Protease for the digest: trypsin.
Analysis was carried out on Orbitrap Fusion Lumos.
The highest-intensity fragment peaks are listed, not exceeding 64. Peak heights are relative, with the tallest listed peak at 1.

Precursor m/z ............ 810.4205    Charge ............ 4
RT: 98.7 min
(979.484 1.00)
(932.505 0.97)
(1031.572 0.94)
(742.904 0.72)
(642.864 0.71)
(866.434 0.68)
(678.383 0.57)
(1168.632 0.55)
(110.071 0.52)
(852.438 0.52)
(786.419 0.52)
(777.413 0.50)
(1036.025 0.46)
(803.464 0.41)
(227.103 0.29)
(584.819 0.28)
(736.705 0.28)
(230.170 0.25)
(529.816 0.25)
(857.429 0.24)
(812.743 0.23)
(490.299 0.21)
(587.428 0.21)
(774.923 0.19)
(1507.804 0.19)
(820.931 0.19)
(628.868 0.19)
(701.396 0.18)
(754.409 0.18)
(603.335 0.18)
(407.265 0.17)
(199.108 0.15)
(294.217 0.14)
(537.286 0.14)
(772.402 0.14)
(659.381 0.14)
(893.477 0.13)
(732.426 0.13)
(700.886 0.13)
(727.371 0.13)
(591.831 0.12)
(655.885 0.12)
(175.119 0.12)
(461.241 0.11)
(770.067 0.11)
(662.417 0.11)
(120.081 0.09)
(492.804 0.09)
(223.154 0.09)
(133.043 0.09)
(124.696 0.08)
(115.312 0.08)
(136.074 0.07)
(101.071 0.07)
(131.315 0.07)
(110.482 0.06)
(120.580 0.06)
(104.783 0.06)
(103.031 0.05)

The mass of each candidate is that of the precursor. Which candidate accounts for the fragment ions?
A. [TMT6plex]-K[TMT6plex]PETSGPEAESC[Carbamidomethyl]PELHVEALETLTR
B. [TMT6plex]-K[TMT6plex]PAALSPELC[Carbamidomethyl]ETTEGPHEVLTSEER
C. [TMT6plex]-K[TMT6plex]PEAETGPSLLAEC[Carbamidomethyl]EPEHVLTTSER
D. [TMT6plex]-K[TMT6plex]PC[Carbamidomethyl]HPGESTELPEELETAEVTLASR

Select A ([TMT6plex]-K[TMT6plex]PETSGPEAESC[Carbamidomethyl]PELHVEALETLTR). Match counts for b and y ions: 23 for A, 3 for B, 6 for C and 3 for D.

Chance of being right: 99%
Fragment assignments: 110.071 immonium H | 133.043 immonium C(cam) | 175.119 y1 | 199.108 int PE-28 | 227.103 int PE | 230.170 whole tag | 294.217 b1^2 | 407.265 b3^2 | 490.299 y4 | 529.816 b6^2 | 584.819 y10^2 | 587.428 b1 | 642.864 b8^2 | 678.383 b9^2 | 732.426 y6 | 736.705 b16^3 | 742.904 b10^2 | 754.409 y13^2 | 777.413 b11-18^2 | 786.419 b11^2 | 803.464 y7 | 812.743 b18^3 | 857.429 b12-18^2 | 866.434 b12^2 | 932.505 y8 | 979.484 b14^2 | 1031.572 y9 | 1036.025 b15^2 | 1168.632 y10 | 1507.804 y13